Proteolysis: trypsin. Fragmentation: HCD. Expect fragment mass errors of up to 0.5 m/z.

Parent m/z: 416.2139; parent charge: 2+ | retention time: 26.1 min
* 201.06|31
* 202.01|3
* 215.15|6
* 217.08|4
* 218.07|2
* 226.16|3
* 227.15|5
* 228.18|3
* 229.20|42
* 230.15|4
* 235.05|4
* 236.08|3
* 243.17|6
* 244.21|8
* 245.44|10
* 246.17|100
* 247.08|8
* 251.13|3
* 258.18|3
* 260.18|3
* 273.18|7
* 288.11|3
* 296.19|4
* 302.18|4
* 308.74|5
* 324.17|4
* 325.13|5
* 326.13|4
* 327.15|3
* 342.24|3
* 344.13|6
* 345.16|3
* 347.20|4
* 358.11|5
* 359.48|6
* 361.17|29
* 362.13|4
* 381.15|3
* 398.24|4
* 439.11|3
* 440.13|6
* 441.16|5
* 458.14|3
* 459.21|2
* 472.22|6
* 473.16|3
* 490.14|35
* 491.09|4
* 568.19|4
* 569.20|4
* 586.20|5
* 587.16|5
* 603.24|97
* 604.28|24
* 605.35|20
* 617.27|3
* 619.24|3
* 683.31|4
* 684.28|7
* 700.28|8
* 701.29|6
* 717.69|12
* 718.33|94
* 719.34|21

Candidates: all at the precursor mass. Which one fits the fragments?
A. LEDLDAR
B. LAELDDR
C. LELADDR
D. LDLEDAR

The answer is D, LDLEDAR. A count of matched b and y ions gives 7 for A, 3 for B, 3 for C and 11 for D.

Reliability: 0.99
Peak assignments: 246.17 y2 | 603.24 y5 | 718.33 y6 | 229.20 b2 | 490.14 y4 | 201.06 a2 | 361.17 y3 | 604.28 y5 13C | 719.34 y6 13C | 700.28 y6-H2O | 344.13 y3-NH3 | 472.22 y4-H2O | 324.17 b3-H2O | 491.09 y4 13C | 362.13 y3 13C | 342.24 b3